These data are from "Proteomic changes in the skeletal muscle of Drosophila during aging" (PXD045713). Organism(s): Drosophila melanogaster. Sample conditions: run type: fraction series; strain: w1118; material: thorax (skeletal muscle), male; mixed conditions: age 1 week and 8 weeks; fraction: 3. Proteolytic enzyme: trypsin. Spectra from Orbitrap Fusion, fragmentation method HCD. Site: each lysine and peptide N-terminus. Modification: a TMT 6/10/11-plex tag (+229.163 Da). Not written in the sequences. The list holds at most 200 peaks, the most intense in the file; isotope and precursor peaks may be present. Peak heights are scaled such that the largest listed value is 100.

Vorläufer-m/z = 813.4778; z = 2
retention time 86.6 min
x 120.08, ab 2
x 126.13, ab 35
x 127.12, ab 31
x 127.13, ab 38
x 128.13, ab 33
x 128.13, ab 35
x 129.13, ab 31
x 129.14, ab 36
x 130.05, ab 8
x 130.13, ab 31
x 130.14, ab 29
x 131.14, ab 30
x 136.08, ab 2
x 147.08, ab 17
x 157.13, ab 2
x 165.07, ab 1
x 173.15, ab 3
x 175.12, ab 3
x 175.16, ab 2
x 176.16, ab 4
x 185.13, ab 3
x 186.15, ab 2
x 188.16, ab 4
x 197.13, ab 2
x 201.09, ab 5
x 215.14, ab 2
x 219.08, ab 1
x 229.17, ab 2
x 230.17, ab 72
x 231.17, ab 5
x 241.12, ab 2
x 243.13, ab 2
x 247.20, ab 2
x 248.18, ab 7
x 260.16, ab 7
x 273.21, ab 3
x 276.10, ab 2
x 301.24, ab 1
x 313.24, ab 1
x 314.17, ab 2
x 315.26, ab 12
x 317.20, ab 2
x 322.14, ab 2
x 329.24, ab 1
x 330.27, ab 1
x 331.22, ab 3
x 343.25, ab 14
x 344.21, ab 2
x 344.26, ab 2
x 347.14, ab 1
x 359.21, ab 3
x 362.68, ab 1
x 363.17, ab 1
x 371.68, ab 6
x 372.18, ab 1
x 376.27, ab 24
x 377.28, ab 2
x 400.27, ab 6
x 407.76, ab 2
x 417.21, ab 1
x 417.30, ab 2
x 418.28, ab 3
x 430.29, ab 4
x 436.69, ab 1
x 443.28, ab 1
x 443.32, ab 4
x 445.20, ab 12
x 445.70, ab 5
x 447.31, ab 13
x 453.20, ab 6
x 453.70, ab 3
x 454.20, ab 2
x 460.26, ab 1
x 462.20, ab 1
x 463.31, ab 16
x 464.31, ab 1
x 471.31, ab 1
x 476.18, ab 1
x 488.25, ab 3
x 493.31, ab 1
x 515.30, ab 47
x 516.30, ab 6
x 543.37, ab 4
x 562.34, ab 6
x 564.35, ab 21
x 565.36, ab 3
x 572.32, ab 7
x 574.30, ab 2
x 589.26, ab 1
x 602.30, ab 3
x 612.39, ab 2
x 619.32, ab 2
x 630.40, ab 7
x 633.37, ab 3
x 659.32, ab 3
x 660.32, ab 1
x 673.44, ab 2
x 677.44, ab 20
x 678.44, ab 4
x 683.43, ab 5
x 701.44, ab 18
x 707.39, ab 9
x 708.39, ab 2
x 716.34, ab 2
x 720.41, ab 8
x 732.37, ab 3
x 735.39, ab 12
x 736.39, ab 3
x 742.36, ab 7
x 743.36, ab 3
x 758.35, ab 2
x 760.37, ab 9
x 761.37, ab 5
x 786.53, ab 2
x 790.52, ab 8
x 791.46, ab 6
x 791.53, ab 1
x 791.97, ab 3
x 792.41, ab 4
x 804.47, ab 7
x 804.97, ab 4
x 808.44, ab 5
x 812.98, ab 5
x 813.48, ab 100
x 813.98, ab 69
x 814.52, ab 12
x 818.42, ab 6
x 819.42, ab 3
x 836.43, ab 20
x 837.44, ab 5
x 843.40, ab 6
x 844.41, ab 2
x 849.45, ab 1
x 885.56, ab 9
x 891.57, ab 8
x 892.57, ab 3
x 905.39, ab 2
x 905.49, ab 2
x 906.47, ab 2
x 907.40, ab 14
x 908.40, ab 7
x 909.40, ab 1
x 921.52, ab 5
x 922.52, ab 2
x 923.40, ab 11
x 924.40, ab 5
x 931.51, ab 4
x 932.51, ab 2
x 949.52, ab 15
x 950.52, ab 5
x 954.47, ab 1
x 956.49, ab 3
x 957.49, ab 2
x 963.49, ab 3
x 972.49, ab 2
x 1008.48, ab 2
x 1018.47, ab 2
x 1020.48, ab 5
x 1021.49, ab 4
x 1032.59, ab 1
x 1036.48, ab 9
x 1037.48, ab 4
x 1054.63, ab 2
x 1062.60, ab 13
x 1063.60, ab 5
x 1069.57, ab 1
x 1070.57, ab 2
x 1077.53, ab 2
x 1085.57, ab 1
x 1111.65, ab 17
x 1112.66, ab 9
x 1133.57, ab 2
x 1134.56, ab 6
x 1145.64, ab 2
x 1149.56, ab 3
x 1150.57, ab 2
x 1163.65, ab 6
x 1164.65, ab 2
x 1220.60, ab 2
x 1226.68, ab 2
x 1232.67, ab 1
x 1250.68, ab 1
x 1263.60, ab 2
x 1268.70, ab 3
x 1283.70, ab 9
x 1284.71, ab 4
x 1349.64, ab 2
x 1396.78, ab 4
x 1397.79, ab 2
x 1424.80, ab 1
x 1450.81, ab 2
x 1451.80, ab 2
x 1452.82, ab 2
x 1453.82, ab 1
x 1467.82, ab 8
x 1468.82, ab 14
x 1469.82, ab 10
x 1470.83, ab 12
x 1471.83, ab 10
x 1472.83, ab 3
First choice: LGDGYTILTSK
Probability correct: 99%
Modifications: only the fixed ones; Formula: C68[13C]8H126N14[15N]2O22; Error: -1.9 ppm; Explained intensity: 65%; Cleavages seen: 10 of 10; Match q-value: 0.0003; Source protein: WD repeat-containing protein 20 homolog (Wdr20, Q9VBC4); Taxon: Drosophila melanogaster; Neutral mass: 1624.941 Da
Ions assigned: y1 (376.27) | y2 (463.31) | y3 (564.35) | y4 (677.44) | y5 (790.52) | y6 (891.57) | y7 (1054.63) | y8 (1111.65) | y9 (1226.68) | y10 (1283.70) | b1 (343.25) | b2 (400.27) | b3 (515.30) | b4 (572.32) | b5 (735.39) | b6 (836.43) | b7 (949.52) | b8 (1062.60) | b9 (1163.65) | b10 (1250.68) | b6-H2O (818.42) | b7-H2O (931.51) | b9-H2O (1145.64) | b10-H2O (1232.67) | a1 (315.26) | a5 (707.39) | a6 (808.44) | a7 (921.52) | parent-H2O++ (804.47) | parent++ (813.48) | int GYT (322.14) | immonium Y (136.08) | cleaved tag (230.17) | tag reporter (126.13) | tag reporter (127.12) | tag reporter (127.13) | tag reporter (128.13) | tag reporter (128.13) | tag reporter (129.13) | tag reporter (129.14) | tag reporter (130.13) | tag reporter (130.14) | tag reporter (131.14) | cleaved tag isotope (231.17) | b1 isotope (344.26) | y1 isotope (377.28) | y2 isotope (464.31) | b3 isotope (516.30) | y3 isotope (565.36) | y4 isotope (678.44) | a5 isotope (708.39) | b5 isotope (736.39) | y5 isotope (791.53) | parent-H2O++ isotope (804.97) | parent++ isotope (813.98) | b6-H2O isotope (819.42) | b6 isotope (837.44) | y6 isotope (892.57) | a7 isotope (922.52) | b7-H2O isotope (932.51) | b7 isotope (950.52) | b8 isotope (1063.60) | y8 isotope (1112.66) | b9 isotope (1164.65) | y10 isotope (1284.71)